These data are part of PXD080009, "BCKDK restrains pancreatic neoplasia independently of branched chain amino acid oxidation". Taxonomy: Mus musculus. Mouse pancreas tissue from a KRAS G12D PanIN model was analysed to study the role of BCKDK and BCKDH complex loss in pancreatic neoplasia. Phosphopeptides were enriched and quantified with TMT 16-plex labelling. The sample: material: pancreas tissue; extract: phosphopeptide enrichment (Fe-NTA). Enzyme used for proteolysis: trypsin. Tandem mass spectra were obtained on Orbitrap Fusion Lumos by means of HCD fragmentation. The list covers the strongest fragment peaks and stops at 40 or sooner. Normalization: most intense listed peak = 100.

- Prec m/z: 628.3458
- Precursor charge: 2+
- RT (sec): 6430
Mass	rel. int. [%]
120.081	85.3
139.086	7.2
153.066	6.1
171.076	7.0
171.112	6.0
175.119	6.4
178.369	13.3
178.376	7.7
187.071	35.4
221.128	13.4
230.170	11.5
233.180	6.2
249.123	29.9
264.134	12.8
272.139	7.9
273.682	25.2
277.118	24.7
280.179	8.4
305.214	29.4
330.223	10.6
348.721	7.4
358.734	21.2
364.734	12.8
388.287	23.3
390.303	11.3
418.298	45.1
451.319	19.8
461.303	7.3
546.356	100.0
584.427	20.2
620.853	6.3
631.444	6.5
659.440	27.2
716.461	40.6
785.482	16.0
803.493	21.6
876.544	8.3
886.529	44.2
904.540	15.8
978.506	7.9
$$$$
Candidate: (+304.21)-IQIGSTFEG
Conf.: almost certain
Chemical formula: C50[13C]7H91N11[15N]2O18
Precursor error: -0.8 ppm
Matched intensity: 69%
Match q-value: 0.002
Protein: Carboxypeptidase A1 (Cpa1, Q7TPZ8)
Residues: 146-154
Organism: Mus musculus
Neutral mass: 1254.677 Da
Residues whose order the peaks leave open: F7-G9
Annotation:
Imm-F	120.081
int IG	171.112
y2-H2O+	187.071
int TF-CO	221.128
int TF	249.123
int FE	277.118
whole tag	305.214
a1+	390.303
b1+	418.298
b2+	546.356
a3+	631.444
b3+	659.440
b4+	716.461
b5-H2O+	785.482
b5+	803.493
a6+	876.544
b6-H2O+	886.529
b6+	904.540